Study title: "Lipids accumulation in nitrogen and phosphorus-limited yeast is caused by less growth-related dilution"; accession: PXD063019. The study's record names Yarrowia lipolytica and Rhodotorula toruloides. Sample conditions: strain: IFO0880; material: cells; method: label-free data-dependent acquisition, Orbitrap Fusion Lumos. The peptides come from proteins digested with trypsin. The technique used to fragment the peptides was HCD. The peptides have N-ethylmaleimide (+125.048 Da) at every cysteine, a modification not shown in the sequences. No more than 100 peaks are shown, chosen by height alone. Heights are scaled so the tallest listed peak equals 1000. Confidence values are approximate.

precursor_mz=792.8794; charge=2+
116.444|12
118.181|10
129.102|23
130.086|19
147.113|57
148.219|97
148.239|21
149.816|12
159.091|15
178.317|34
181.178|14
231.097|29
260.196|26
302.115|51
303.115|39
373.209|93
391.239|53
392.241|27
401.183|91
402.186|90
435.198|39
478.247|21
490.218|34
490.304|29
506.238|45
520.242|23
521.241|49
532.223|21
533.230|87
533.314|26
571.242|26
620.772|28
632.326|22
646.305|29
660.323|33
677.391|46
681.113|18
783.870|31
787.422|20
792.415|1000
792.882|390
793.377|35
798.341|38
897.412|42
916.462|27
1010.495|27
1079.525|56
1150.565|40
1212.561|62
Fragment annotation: 147.113: y1 +K, 373.209: y3 +PE, 787.422: y7, 916.462: y8 +E, 1079.525: y9 +Y, 1150.565: y10 +A, 435.198: b4, 506.238: b5 +A, 798.341: b7 +YE, 897.412: b8 +V, 1010.495: b9 +L, 1212.561: b11 +SD, 129.102: y1-H2O, 130.086: y1-NH3, 646.305: b12-H2O++, 783.870: precursor-H2O++, 792.882: precursor++, 793.377: precursor++ isotope
Likeliest peptide: (pyro)-EVSHAYEVLSDPEK [0.65]
Precursor neutral mass: 1583.744 Da